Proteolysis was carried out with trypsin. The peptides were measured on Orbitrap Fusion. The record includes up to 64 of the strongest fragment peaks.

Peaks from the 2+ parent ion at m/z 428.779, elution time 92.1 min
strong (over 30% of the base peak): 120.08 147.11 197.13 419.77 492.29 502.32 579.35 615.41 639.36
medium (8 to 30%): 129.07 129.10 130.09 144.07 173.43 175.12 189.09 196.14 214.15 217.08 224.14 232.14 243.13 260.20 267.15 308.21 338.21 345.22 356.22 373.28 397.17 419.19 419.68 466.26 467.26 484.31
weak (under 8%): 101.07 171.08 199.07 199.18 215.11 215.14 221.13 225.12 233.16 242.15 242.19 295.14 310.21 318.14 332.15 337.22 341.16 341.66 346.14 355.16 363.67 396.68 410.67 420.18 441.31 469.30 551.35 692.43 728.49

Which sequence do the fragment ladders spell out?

The precursor at m/z 428.779 with charge 2+ has a neutral mass of 855.543 Da.

y ladder (C-terminus first), start = water + proton (19.018):
y1 147.11: +128.09 = K
y2 260.20: +113.09 = L/I
y3 373.28: +113.08 = L/I
y4 502.32: +129.04 = E
y5 615.41: +113.09 = L/I
y6 728.49: +113.08 = L/I
Final y -> MH+: 128.06 = Q

The peptide QILELIK is the match, with a theoretical mass of 855.543 Da. The masses do not tell L from I, so that choice is not read from the ladders.

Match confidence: 0.98
Assignments: y1+ = 147.11 | y2+ = 260.20 | y3+ = 373.28 | y4+ = 502.32 | y5+ = 615.41 | y5++ = 308.21 | y6+ = 728.49 | b2+ = 242.15 | y1-H2O+ = 129.10 | y1-NH3+ = 130.09 | y2-H2O+ = 242.19 | y4-H2O+ = 484.31 | b2-H2O+ = 224.14 | b2-NH3+ = 225.12 | b3-H2O+ = 337.22 | b3-NH3+ = 338.21 | b4-H2O+ = 466.26 | b5-H2O+ = 579.35 | b6-H2O+ = 692.43 | a1+ = 101.07 | a2+ = 214.15 | prec-H2O++ = 419.77 | internal LE-CO = 215.14 | internal LE = 243.13 | internal ILE = 356.22 | internal ILEL = 469.30